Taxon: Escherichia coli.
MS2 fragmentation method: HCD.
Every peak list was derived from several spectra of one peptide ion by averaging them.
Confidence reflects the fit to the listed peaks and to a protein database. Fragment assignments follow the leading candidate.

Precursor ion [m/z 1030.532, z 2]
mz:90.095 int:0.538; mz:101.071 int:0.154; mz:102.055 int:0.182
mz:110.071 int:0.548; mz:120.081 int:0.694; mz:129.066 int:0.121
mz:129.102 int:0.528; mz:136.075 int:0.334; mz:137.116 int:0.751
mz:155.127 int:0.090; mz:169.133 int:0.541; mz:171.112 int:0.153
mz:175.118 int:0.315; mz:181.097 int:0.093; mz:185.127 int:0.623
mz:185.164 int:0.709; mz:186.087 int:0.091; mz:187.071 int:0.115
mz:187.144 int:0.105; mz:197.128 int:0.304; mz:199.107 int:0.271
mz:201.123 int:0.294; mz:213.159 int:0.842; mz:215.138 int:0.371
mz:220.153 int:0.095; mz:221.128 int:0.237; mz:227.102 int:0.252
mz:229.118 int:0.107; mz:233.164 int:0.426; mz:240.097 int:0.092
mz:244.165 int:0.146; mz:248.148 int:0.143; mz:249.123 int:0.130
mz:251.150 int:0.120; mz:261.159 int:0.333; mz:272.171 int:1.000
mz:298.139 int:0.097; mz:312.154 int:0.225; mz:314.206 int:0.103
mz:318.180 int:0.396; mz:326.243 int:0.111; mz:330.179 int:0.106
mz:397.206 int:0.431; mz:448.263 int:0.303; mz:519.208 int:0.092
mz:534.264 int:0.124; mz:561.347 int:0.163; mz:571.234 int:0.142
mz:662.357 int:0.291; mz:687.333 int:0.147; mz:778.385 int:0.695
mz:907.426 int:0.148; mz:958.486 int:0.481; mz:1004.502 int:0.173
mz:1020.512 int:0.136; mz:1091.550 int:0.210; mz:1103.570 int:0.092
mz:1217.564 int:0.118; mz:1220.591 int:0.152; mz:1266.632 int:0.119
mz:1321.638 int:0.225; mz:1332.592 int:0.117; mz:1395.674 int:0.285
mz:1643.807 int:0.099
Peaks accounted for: 185.127: y1 | 397.206: y3 | 534.264: y4 | 778.385: y6 | 907.426: y7 | 1020.512: y8 | 1091.550: y9 | 1220.591: y10 | 1321.638: y11 | 1643.807: y14 | 261.159: b2 | 318.180: b3 | 233.164: a2 | 102.055: immonium E | 110.071: immonium H | 120.081: immonium F
Call: FLGVGEK(+8.01)TEALEPFHPDR(+10.01) (99%)
PTMs: a heavy SILAC label on K7 and a heavy SILAC label on R18; Elemental formula: C81[13C]12H140N18[15N]6O28; Theoretical neutral mass: 2059.0494 Da; Bond coverage: 12 of 17; Taxon: Escherichia coli